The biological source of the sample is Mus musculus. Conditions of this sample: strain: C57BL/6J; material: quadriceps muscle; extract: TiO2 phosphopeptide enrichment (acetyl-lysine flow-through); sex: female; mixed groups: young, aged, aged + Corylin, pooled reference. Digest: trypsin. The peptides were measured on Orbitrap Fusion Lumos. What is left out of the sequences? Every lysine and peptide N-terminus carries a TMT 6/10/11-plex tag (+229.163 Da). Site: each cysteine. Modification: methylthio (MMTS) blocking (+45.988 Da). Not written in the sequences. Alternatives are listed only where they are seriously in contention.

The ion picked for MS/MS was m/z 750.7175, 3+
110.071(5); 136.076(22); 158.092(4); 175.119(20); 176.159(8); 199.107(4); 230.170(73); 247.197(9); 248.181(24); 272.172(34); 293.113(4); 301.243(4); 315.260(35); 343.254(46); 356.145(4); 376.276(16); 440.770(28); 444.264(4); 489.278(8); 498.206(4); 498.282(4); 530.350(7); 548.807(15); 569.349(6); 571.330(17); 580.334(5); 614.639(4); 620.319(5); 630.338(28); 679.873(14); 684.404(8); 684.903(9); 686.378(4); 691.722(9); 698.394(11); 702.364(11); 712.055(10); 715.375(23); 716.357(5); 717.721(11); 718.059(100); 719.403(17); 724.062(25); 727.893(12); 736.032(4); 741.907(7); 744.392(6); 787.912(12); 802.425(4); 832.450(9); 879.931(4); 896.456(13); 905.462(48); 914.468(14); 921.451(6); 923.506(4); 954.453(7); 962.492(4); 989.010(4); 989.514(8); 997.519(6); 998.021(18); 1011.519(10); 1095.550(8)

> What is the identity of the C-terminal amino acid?
Arginine, R.

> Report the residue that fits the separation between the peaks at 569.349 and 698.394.
A difference of 129.045 is observed; it matches glutamate (E), residue mass 129.043.

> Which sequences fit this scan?
IPEEPTDKS[+79.9663]PETVNR
Confidence: high, 99%

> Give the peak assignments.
{"175.12": "y_1", "489.28": "y_4", "715.38": "y_6", "620.32": "y_8 2+", "954.45": "y_14 2+", "343.25": "b_1", "569.35": "b_3", "698.39": "b_4", "1011.52": "b_7", "158.09": "y_1-NH3", "571.33": "y_8-H3PO4 2+", "727.89": "y_11-H3PO4 2+", "905.46": "y_14-H3PO4 2+", "719.40": "b_9-H3PO4 2+", "832.45": "b_11-H3PO4 2+", "315.26": "a_1", "718.06": "prec-H3PO4 3+", "199.11": "internal PT", "356.15": "internal PEE", "230.17": "intact tag"}

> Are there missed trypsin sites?
1, after K8.

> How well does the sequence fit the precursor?
-1.8 ppm, based on a calculated m/z of 750.7188.

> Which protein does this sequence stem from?
Muscular LMNA-interacting protein (Mlip, Q5FW52), residues 53 to 67.

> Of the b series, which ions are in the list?
b1, b3, b4 and b7.